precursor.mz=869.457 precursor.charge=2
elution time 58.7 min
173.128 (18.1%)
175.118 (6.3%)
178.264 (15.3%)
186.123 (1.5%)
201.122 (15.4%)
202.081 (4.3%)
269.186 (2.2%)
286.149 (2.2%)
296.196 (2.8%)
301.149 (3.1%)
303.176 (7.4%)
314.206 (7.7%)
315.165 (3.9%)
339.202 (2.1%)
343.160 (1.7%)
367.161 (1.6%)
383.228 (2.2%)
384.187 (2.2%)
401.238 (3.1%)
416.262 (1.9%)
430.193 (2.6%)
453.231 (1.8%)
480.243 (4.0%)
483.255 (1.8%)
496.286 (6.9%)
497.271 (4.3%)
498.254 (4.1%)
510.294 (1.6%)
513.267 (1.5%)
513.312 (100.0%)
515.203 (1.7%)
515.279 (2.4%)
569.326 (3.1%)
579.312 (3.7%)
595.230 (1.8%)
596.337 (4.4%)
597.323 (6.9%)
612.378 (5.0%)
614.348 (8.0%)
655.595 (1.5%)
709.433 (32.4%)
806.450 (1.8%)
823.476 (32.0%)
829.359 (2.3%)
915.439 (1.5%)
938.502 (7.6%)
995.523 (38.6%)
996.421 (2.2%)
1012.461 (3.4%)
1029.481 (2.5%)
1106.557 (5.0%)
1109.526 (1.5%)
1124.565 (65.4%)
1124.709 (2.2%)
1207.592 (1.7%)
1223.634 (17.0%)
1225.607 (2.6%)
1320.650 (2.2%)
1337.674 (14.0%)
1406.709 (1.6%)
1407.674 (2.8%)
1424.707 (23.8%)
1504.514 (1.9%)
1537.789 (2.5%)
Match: SLLSNVEGDNPVPIQR (99%)
Chemical formula: C74H124N22O26
Calculated monoisotopic mass: 1736.9057 Da
Cleavages seen: 14 of 15
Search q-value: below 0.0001
Source protein: Carbonic anhydrase (CA1, A0A096MZB4)
Position in protein: 294-309
Measured neutral mass: 1736.899 Da
Order not fixed by the main ion series: S1-L2
Peaks accounted for: y4 = 513.312; y10 = 1124.565; y9 = 995.523; y6 = 709.433; y7 = 823.476; y13 = 1424.707; a2 = 173.128; y11 = 1223.634; b2 = 201.122; y12 = 1337.674; b6 = 614.348; b3 = 314.206; y8 = 938.502; y2 = 303.176; y4-NH3 = 496.286; b6-NH3 = 597.323; y1 = 175.118; y5 = 612.378; y10-H2O = 1106.557; b6-H2O = 596.337; internal-SN = 202.081; b5-H2O = 497.271; b5-NH3 = 498.254; internal-LSN = 315.165; b10-NH3 = 1012.461; b4 = 401.238; internal-SNV = 301.149; b3-H2O = 296.196; y13-NH3 = 1407.674; b12 = 1225.607; internal-SNVE = 430.193; b10 = 1029.481; y14 = 1537.789; b5 = 515.279; y12-NH3 = 1320.650; b4-H2O = 383.228; y2-NH3 = 286.149; internal-PIQ = 339.202; y3 = 416.262; y7-NH3 = 806.450; internal-NVE = 343.160; b12-H2O = 1207.592; y13-H2O = 1406.709; b9 = 915.439

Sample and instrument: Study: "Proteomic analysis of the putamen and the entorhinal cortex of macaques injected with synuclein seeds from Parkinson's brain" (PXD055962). Digestion enzyme: trypsin. Instrument used: Orbitrap Fusion Lumos. Fragmentation used: HCD.